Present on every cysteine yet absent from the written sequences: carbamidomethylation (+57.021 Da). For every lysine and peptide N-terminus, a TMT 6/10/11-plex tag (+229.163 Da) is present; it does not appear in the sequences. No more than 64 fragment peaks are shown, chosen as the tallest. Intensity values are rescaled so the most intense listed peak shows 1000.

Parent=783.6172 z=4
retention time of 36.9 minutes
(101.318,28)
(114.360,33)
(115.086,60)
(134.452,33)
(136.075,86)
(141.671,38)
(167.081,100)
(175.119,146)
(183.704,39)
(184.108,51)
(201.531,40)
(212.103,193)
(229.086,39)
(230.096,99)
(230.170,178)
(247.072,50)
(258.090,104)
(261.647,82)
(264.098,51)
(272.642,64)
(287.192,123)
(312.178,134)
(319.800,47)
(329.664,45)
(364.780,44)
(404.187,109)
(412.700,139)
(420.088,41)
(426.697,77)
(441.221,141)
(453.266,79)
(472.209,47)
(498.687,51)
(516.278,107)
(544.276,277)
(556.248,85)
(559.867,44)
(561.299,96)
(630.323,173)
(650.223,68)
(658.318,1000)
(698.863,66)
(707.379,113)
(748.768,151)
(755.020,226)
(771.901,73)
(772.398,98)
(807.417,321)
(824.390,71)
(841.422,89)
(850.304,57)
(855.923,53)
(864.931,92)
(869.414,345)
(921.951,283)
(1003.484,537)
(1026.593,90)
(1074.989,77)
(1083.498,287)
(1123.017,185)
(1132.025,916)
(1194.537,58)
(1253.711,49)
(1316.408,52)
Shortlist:
#1 GPCNPNPCYNDAECQVIKDEHR (prob. 99%)
Matched intensity: 79%; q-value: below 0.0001; From protein: Milk fat globule EGF and factor V/VIII domain containing (MFGE8, A0ABI7YUF9); Location: 59-80; Taxon: Felis catus; Measured neutral mass: 3130.440 Da; Residues whose order the peaks leave open: P2-C3, P5-N6, Q15-V16, I17-K18
Identified fragments: 136.075 -> Imm-Y | 175.119 -> y1 | 184.108 -> int. NP-CO | 212.103 -> int. NP | 230.096 -> int. PC-CO | 230.170 -> tag ion | 258.090 -> int. PC | 287.192 -> b1 | 312.178 -> y2 | 441.221 -> y3 | 516.278 -> a3 | 544.276 -> b3 | 556.248 -> y4 | 630.323 -> a4 | 650.223 -> int. PCYND | 658.318 -> b4 | 698.863 -> y9-NH3²⁺ | 707.379 -> y9²⁺ | 755.020 -> y16³⁺ | 771.901 -> y10²⁺ | 772.398 -> y10²⁺ 13C | 807.417 -> y11²⁺ | 841.422 -> a6 | 855.923 -> y12-H2O²⁺ | 864.931 -> y12²⁺ | 869.414 -> b6 | 921.951 -> y13²⁺ | 1003.484 -> y14²⁺ | 1026.593 -> y6 | 1074.989 -> y15-NH3²⁺ | 1083.498 -> y15²⁺ | 1123.017 -> y16-H2O²⁺ | 1132.025 -> y16²⁺ | 1253.711 -> y8

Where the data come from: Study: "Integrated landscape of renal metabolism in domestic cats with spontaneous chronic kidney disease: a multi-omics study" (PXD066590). Organism(s): Felis catus. Recorded for this sample: material: kidney medulla. Proteolysis was carried out with trypsin. What were the spectra measured on? Orbitrap Fusion Lumos.